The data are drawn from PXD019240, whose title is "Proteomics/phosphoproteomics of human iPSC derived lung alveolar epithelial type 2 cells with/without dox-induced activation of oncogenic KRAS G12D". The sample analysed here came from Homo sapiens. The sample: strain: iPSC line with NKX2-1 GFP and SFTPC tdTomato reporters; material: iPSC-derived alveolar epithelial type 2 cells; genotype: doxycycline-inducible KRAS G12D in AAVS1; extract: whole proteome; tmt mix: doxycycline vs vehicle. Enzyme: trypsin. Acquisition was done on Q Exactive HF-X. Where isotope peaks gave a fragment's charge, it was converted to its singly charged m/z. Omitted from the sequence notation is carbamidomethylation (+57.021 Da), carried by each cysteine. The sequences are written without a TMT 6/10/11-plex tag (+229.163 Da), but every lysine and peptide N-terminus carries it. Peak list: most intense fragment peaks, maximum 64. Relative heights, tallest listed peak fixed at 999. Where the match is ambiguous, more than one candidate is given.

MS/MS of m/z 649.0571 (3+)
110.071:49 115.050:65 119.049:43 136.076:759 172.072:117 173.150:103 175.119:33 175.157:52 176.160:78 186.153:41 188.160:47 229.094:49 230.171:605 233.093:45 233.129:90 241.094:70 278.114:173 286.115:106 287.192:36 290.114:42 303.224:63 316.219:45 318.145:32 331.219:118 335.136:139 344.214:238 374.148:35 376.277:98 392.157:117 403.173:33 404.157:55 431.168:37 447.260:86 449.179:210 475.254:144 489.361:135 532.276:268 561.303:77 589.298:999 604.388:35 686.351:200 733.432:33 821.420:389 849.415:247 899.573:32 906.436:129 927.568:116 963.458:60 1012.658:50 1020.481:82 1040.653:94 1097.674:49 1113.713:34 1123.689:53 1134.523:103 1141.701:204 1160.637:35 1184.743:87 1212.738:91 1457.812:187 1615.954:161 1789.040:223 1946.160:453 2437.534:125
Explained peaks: intact tag 230.171, a(1) 303.224, b(1) 331.219, y(1) 376.277, y(2) 489.361, y(3) 604.388, y(4) 733.432, y(9) 1160.637, a(8) 1184.743, b(8) 1212.738
Assignment: TPKGPSSVEDIK, probability 90%
Mods: only the fixed ones
Formula: C78[13C]12H152N17[15N]3O26
Monoisotopic mass: 1944.1500 Da
Precursor error: -0.3 ppm
Bonds covered: 6 of 11
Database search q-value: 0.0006
From protein: Nucleophosmin (NPM1, P06748)
Taxon: Homo sapiens
Precursor neutral mass: 1944.149 Da